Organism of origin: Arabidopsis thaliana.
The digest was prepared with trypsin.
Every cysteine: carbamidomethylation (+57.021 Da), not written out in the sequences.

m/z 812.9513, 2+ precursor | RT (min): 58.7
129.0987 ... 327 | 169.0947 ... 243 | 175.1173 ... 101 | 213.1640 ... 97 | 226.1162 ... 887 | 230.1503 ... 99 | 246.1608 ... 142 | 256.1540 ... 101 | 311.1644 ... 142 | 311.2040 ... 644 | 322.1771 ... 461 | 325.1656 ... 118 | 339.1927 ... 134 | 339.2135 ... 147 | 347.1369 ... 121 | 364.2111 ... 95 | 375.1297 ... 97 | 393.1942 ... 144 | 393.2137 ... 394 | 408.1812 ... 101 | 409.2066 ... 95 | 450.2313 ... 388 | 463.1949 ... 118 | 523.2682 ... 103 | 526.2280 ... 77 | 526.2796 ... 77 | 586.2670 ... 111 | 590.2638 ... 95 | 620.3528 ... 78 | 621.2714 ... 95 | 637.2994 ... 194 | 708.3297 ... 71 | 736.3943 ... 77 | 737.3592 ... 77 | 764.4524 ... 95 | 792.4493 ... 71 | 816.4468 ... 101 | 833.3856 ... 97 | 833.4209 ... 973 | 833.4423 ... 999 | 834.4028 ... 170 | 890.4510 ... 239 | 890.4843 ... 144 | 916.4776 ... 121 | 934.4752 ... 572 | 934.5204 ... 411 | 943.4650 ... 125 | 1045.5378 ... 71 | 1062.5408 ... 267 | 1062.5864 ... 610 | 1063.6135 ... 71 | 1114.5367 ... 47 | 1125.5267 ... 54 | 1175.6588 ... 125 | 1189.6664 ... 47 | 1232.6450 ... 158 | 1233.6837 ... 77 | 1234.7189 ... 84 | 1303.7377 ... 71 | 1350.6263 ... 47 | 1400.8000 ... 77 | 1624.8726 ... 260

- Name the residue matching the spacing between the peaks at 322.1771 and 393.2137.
  It works out to 71.0366, which fits alanine (A) (residue mass 71.0371).

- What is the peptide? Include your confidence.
  (-17.03)-QIPAGIKTPVNNYAR [0.99]

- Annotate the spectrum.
  833.42 y_7, 1062.59 y_9, 934.48 y_8, 322.18 b_3, 393.21 b_4, 450.23 b_5, 1624.87 parent, 637.30 y_5, 246.16 y_2, 1175.66 y_10, 916.48 y_8-H2O, 463.19 int(NNYA), 523.27 y_4, 175.12 y_1, 792.45 b_8, 1045.54 y_9-NH3, 1303.74 y_12

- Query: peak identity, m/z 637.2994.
  The peak at m/z 637.2994 comes from y_5, that is, the last 5 residues (NNYAR), charge 1+.

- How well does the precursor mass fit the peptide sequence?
  The expected m/z is 812.9439, making the error +9.1 ppm.

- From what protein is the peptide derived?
  Protein SPIRAL1 (SPR1, Q9SJW3), residues 69 to 83.